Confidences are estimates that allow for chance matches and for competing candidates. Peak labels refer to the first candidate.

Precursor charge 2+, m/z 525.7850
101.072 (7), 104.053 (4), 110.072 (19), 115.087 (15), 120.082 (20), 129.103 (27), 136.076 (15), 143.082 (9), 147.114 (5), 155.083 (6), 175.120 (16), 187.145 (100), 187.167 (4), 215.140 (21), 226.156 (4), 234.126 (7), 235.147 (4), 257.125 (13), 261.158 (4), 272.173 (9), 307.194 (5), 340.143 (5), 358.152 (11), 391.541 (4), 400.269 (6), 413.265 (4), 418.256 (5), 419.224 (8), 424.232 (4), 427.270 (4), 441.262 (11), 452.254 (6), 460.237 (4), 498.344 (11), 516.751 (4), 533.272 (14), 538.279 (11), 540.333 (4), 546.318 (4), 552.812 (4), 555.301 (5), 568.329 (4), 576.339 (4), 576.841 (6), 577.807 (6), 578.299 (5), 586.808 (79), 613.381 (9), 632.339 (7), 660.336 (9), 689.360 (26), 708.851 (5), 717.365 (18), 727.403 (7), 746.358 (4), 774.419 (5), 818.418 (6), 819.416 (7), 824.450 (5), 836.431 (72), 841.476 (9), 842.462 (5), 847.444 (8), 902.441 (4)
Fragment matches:
- y1 +K, 147.11
- y2 +N, 261.16
- y5 +NGT, 533.27
- y8 +FGV, 836.43
- b2 +TI, 215.14
- b4 +FG, 419.22
- b6 +VN, 632.34
- b7 +G, 689.36
- y1-H2O, 129.10
- y8-H2O, 818.42
- y8-NH3, 819.42
- a2, 187.15
- F immonium, 120.08
Leading candidate: TIFGVNGTNK (0.99)
PTMs: none
Formula: C46H75N13O15
Explained intensity: 42%
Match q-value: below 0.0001
Source protein: PIN domain protein (DEACI_1935, A0A8S0XBJ9)
Taxon: Acididesulfobacillus acetoxydans
Neutral mass: 1049.555 Da
Residues the ladder does not order: T1-I2, F3-G4

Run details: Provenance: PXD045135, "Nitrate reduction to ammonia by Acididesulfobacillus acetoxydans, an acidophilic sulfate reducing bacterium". The specimen is from Acididesulfobacillus acetoxydans. Sample conditions: strain: DSM 29876; material: cells; medium: anoxic basal medium with glycerol and yeast extract; time: mid-exponential phase; treatment: nitrate as electron acceptor (20 mM nitrate). Digestion enzyme: trypsin. The instrument was Orbitrap Exploris 480, and the fragmentation method was HCD.